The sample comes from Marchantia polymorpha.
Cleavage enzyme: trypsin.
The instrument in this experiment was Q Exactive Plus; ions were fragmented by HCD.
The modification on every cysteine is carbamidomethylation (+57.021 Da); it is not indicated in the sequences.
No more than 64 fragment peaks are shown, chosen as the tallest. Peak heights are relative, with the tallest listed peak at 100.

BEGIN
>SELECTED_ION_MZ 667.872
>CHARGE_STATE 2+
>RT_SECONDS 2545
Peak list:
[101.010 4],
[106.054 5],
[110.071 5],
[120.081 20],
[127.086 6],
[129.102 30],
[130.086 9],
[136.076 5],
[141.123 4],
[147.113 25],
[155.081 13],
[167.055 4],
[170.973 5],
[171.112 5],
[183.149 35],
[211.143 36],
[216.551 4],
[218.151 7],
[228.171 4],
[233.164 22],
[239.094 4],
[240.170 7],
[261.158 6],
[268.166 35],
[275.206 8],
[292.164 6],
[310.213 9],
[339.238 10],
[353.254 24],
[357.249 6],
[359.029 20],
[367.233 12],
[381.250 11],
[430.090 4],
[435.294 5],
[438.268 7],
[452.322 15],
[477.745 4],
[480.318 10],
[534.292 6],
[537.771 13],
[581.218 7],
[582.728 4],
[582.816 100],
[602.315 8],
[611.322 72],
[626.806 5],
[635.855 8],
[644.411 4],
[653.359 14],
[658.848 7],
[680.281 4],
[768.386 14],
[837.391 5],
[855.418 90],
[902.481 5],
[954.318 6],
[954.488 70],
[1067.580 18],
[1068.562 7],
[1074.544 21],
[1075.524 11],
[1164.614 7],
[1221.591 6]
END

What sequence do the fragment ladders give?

The precursor m/z of 667.872 at charge 2+ translates to a neutral mass of 1333.729 Da.

y-ion series, C-terminus onward, starting at 19.018 (water plus a proton):
y1 147.113: +128.095 = K
y2 275.206: +128.093 = K
y3 438.268: +163.062 = Y
y5 653.359: +215.091 = a gap, perhaps N + T, or Q + S
y6 768.386: +115.027 = D
y7 855.418: +87.032 = S
y8 954.488: +99.070 = V
y9 1067.580: +113.092 = L/I
y10 1164.614: +97.034 = P
From the last y ion to the intact peptide (MH+): 170.12 = a gap, perhaps A + V, or G + L/I

The b series is read from the N-terminus and starts from a proton (1.007):
b2 171.112: +170.105 = a gap, perhaps A + V, or G + L/I
b3 268.166: +97.054 = P
b4 381.250: +113.084 = L/I
b5 480.318: +99.068 = V

Combined: (170.105 Da)PLVSD(215.091 Da)YKK. These steps give only the mass of each gap. Any L could be I.

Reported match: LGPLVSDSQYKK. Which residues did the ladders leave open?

170.105 Da is LG, whose residues add up to 170.106.
215.091 Da is SQ, whose residues add up to 215.091.
The whole peptide comes to 1333.724 Da, against 1333.729 measured.

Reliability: 99%
Assigned peaks: int. GP-CO at 127.086 | y1-H2O at 129.102 | y1-NH3 at 130.086 | Imm-Y at 136.076 | y1 at 147.113 | int. GP at 155.081 | b2 at 171.112 | int. PL-CO at 183.149 | int. PL at 211.143 | a3 at 240.170 | b3 at 268.166 | y2 at 275.206 | int. YK at 292.164 | int. PLV at 310.213 | a4 at 353.254 | int. GPLV at 367.233 | b4 at 381.250 | y3 at 438.268 | a5 at 452.322 | y8++ at 477.745 | b5 at 480.318 | y9++ at 534.292 | y10++ at 582.816 | y11-H2O++ at 602.315 | y11++ at 611.322 | y5 at 653.359 | y6 at 768.386 | y7 at 855.418 | y8 at 954.488 | y9 at 1067.580 | y10 at 1164.614